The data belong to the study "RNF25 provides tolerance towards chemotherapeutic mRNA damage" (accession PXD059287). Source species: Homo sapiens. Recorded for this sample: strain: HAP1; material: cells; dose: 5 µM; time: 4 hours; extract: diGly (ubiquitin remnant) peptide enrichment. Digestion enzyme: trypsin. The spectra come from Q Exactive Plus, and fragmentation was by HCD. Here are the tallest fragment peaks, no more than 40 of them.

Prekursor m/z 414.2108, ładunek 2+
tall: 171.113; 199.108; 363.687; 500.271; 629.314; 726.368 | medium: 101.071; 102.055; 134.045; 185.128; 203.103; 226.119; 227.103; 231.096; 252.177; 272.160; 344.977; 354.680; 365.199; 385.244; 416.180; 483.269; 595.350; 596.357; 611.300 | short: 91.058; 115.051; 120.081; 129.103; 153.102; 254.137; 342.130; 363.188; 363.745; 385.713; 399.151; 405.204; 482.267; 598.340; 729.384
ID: TPEDLSR(+10), probability 99%
Mods: a heavy SILAC label on R7
Molecular formula: C27[13C]6H56N6[15N]4O14
Error: +1.2 ppm
Intensity explained: 69%
Protein match: Mitotic spindle assembly checkpoint protein MAD1 (MAD1L1, Q9Y6D9)
Residues: 330-336
Measured neutral mass: 826.407 Da
Order taken from the database: none
Fragment assignments:
immonium E 102.055
a2 171.113
y1 185.128
b2 199.108
internal-PE 227.103
y2 272.160
internal-PED 342.130
y6-H2O(2+) 354.680
y6(2+) 363.687
y3 385.244
parent-H2O(2+) 405.204
y4 500.271
y5-H2O 611.300
y5 629.314
y6 726.368